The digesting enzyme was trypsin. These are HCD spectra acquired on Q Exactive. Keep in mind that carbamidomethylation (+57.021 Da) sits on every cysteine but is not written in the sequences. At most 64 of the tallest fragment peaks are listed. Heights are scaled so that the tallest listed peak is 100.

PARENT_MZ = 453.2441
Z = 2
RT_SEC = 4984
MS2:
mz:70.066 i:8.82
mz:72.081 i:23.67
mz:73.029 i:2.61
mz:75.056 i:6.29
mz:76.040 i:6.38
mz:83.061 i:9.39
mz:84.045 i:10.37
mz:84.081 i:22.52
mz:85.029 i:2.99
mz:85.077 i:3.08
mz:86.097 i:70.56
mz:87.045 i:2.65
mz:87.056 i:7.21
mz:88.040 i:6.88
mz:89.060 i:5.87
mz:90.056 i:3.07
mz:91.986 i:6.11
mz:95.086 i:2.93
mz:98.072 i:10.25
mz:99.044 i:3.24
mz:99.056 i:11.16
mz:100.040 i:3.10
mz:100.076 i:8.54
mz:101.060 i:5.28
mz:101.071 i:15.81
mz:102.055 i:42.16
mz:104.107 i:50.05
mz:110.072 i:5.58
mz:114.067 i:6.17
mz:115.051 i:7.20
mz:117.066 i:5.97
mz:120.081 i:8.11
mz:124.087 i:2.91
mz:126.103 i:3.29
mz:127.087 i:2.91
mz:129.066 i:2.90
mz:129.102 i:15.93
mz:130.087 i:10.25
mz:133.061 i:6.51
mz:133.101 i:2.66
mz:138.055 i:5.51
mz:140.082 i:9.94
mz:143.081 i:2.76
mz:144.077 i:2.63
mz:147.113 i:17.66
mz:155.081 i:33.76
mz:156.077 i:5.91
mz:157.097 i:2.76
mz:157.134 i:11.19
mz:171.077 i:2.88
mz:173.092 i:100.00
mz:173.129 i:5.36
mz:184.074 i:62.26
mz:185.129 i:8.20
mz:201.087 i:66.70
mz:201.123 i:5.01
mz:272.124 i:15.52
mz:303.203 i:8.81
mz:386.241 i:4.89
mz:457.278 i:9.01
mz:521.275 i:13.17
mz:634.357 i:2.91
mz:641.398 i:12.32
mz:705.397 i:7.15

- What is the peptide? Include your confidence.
    AEALAM[+15.9949]GVK: confident, 99%

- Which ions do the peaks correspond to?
  immonium V at 72.08; immonium E-H2O at 84.05; immonium K-NH3 at 84.08; immonium L/I at 86.10; immonium E at 102.06; y1-H2O+ at 129.10; y1-NH3+ at 130.09; y1+ at 147.11; a2+ at 173.09; b2+ at 201.09; b3+ at 272.12; y3+ at 303.20; y4-CH4SO+ at 386.24; y5-CH4SO+ at 457.28; y5+ at 521.28; y6+ at 634.36; y7-CH4SO+ at 641.40; y7+ at 705.40

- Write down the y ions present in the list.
  y1, y3, y5, y6 and y7.

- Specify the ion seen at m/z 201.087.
  The peak at m/z 201.087 is the ion b2+, which here means the first 2 residues (AE), charge 1+.

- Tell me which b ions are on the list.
  b2 and b3.